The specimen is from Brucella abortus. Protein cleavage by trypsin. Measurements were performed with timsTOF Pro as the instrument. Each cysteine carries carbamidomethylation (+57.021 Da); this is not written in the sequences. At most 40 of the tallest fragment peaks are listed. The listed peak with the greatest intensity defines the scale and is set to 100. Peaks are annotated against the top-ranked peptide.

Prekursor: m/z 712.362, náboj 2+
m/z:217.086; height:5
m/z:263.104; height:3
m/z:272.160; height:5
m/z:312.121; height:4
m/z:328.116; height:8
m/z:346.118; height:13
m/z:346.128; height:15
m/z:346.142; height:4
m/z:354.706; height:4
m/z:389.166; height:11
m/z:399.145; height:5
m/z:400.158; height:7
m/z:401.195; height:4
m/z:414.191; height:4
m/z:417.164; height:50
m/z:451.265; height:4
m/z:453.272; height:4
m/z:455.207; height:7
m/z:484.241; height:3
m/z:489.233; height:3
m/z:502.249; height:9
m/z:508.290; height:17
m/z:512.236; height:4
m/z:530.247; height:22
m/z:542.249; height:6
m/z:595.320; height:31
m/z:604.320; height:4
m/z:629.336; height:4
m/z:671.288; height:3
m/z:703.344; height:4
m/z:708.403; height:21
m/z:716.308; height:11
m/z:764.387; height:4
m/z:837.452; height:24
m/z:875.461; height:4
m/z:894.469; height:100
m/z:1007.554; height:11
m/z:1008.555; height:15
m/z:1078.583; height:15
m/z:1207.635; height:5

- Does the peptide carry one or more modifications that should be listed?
  None to report.

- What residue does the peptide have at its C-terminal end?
  Arginine (R)

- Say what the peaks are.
  451.265: y3
508.290: y4
595.320: y5
708.403: y6
354.706: y6²⁺
837.452: y7
894.469: y8
1007.554: y9
1078.583: y10
1207.635: y11
604.320: y11²⁺
217.086: b2
346.128: b3
417.164: b4
530.247: b5
716.308: b7
328.116: b3-H2O
399.145: b4-H2O
512.236: b5-H2O
389.166: a4
502.249: a5
703.344: parent-H2O²⁺

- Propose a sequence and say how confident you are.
  SEEALGELSGYIR - firm

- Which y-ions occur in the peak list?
  y3, y4, y5, y6, y7, y8, y9, y10 and y11.

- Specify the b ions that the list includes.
  b2, b3, b4, b5 and b7.

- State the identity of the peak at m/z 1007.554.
  m/z 1007.554, ion y9, the last 9 residues (LGELSGYIR), charge 1+.

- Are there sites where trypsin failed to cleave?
  No site was missed.